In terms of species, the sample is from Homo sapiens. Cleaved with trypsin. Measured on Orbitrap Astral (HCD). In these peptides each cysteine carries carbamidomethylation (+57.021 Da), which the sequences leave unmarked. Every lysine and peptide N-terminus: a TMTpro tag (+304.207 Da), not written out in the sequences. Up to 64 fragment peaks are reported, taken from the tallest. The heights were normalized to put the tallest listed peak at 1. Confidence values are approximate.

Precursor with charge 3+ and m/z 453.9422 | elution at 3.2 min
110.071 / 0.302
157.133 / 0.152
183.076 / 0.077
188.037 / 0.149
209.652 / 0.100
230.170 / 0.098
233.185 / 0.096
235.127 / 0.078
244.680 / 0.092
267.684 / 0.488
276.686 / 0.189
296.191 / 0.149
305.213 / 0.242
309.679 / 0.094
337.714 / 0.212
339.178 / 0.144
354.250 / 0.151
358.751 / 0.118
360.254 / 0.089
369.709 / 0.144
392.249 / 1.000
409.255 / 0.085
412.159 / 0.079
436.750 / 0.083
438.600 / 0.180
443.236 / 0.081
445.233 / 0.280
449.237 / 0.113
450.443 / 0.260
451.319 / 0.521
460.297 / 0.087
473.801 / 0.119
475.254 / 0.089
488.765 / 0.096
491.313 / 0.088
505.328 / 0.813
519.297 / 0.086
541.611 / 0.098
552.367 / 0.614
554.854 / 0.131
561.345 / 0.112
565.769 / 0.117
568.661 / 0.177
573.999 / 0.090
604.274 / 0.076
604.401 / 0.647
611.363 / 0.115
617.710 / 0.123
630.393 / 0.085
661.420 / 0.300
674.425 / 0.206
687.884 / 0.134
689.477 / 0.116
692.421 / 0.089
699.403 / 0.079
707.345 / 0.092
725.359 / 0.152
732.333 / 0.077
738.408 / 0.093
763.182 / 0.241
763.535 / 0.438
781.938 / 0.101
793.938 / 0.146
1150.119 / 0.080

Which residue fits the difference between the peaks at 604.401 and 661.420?
The gap is 57.019, which matches glycine (G), residue mass 57.021.

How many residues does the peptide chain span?
Residue count: 7.

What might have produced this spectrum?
{"SIVGM[Oxidation]TK": "98%"}

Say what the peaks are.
{"451.319": "y1", "552.367": "y2", "276.686": "y2^2+", "699.403": "y3", "392.249": "b1", "505.328": "b2", "604.401": "b3", "661.420": "b4", "267.684": "y2-H2O^2+", "692.421": "y4-CH4SO", "738.408": "y4-H2O", "369.709": "y4-H2O^2+", "305.213": "whole tag"}

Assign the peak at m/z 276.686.
The ion observed at m/z 276.686 is y2^2+. It represents the last 2 residues (TK), charge 2+.

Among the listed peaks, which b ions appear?
b1, b2, b3 and b4.